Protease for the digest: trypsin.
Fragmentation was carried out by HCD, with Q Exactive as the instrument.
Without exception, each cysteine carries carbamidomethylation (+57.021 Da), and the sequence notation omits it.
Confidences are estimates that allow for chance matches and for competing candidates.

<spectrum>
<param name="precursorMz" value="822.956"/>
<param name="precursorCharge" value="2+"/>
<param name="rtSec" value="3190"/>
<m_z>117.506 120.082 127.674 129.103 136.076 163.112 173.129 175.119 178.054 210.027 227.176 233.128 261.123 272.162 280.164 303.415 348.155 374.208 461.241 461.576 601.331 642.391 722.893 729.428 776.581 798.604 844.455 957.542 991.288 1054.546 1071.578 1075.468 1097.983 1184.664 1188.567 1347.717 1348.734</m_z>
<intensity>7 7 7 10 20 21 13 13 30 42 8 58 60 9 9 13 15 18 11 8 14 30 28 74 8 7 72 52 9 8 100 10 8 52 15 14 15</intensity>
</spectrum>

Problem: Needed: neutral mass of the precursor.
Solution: Take the m/z, subtract 1.00728, multiply what remains by 2, and you get 1643.897 Da.

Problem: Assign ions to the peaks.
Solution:
175.119	y1 +R
642.391	y6
729.428	y7 +S
844.455	y8 +D
957.542	y9 +L
1071.578	y10 +N
1184.664	y11 +L
1347.717	y12 +Y
722.893	y13^2 +P
461.241	b4
1054.546	y10-17
280.164	b3-18
173.129	a2
233.128	PY-28 internal
261.123	PY internal
272.162	SAI internal
348.155	SPY internal
374.208	PYL internal
601.331	PYLNL internal
136.076	immonium Y

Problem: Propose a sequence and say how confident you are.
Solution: LSPYLNLDSPSAIVR, good

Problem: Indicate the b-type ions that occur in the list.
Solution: b4.

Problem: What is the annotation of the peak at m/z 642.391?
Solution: m/z 642.391 is due to y6, that is, the last 6 residues (PSAIVR), charge 1+.